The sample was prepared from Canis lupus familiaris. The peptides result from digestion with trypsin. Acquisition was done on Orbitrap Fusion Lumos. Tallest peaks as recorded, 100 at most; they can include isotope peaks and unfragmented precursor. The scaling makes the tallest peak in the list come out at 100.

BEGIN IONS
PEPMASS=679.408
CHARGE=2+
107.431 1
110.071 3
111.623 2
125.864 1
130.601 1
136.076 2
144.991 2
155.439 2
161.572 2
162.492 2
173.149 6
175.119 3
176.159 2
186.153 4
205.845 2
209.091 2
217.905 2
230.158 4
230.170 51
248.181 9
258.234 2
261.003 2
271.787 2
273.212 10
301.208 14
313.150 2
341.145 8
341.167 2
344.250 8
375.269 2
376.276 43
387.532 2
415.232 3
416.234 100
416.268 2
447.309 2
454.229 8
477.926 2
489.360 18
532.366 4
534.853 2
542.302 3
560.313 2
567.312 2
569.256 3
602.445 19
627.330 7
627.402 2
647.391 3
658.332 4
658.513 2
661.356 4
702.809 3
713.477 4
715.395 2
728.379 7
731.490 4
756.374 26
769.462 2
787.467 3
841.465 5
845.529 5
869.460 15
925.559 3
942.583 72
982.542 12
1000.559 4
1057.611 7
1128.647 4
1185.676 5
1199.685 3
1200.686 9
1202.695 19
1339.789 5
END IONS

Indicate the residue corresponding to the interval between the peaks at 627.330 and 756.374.
Taking the difference yields 129.044, in agreement with glutamate (E), residue mass 129.043.

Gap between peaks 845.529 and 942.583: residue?
Measured gap 97.054 versus residue mass 97.053: a match to proline (P).

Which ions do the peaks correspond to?
230.17 intact tag; 273.21 a1; 301.21 b1; 341.15 int(PNE); 376.28 y1; 416.23 b2; 454.23 int(PNEL); 489.36 y2; 567.31 int(PNELI); 602.45 y3; 627.33 b4; 713.48 y4-18; 728.38 a5; 731.49 y4; 756.37 b5; 841.47 a6; 845.53 y5; 869.46 b6; 925.56 y6-17; 942.58 y6; 982.54 b7; 1057.61 y7

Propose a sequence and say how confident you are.
- (+229.16)-ADPNELIK(+229.16), high

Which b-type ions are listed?
b1, b2, b4, b5, b6 and b7.

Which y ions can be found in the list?
y1, y2, y3, y4, y5, y6 and y7.

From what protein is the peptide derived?
NBAS subunit of NRZ tethering complex (NBAS, A0A8I3QJE6), residues 1632 to 1639 (other genes whose proteins hold it: 1).